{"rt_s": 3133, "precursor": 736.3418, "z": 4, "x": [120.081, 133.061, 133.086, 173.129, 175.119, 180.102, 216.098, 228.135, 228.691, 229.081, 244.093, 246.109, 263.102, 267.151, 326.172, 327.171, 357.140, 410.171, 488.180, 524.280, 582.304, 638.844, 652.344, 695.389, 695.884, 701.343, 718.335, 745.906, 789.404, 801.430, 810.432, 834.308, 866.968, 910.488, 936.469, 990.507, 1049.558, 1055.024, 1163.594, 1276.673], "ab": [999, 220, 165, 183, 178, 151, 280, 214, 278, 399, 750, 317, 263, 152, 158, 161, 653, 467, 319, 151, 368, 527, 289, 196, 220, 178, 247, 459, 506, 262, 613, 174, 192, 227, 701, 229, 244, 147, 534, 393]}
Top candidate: (ac)-ADQMSQMEC(cam)SIETIINIFHQYSVR (almost certain, 99%)
PTMs: acetylation on the N-terminus and carbamidomethylation on C9
Theoretical neutral mass: 2941.3409 Da
Matched intensity: 76%
Cleavages seen: 18 of 23
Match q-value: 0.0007
Marked peaks:
120.081: immonium F
175.119: y1
216.098: int(SQ)
228.135: int(IN)
229.081: b2
244.093: int(DQ)
357.140: b3
488.180: b4
524.280: y4
582.304: y9++
638.844: y10++
652.344: y5
695.389: y11++
745.906: y12++
789.404: y6
801.430: y13-H2O++
810.432: y13++
834.308: b7
866.968: y14++
910.488: y15++
936.469: y7
990.507: y16++
1049.558: y8
1055.024: y17++
1163.594: y9
1276.673: y10

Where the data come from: The protease here was trypsin. Instrument: Q Exactive HF, HCD.